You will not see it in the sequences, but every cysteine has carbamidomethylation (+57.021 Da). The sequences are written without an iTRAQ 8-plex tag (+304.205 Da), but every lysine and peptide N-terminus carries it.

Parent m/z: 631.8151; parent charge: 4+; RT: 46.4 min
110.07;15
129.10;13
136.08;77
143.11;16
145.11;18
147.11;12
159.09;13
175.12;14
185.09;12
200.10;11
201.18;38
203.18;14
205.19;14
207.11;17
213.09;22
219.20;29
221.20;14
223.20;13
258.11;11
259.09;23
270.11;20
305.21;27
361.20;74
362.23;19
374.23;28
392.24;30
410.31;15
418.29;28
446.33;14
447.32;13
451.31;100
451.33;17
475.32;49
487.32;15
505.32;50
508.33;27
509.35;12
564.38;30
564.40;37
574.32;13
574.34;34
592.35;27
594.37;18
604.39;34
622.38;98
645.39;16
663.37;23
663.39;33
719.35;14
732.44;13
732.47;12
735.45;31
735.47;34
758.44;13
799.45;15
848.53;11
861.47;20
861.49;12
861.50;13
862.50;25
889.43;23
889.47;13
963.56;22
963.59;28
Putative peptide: SLSAYAQACLEHGISVGDWR - 90%
Elemental formula: C103[13C]7H170N31[15N]O34S
Calculated monoisotopic mass: 2523.2483 Da
Precursor mass error: -6.7 ppm
Organism: Felis catus
Observed mass: 2523.231 Da
Order taken from the database: Y5-H12, G13-I14, S15-D18
Peak annotations: 110.07 = immonium H | 136.08 = immonium Y | 159.09 = immonium W | 175.12 = y1+ | 305.21 = tag ion | 361.20 = y2+ | 392.24 = b1+ | 487.32 = b2-H2O+ | 505.32 = b2+ | 574.34 = b3-H2O+ | 592.35 = b3+ | 645.39 = b4-H2O+ | 663.39 = b4+ | 719.35 = y6+ | 889.47 = y8+

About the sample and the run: The sample derives from Felis catus. Digest: trypsin. Measured on TripleTOF 5600.